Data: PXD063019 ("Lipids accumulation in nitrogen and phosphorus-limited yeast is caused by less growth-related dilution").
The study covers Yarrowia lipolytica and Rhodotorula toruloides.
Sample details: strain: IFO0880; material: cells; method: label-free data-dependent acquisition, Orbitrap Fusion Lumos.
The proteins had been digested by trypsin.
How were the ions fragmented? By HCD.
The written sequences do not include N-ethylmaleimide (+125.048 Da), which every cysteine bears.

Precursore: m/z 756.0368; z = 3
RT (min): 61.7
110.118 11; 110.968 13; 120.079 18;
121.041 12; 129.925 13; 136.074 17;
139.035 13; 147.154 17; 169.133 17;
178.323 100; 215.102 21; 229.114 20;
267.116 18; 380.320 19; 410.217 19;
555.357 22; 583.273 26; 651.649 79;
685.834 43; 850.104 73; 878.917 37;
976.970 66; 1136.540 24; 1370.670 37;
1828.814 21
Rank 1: VDVPVGDDVPQFDASAEHQLK
Confidence: 60%
Also possible: other 40%
Ions assigned: 651.649 = y18+++; 976.970 = y18++; 685.834 = y12++; 878.917 = y16++; 1370.670 = y12+; 583.273 = internal PVGDDV; 215.102 = b2+; 120.079 = imm F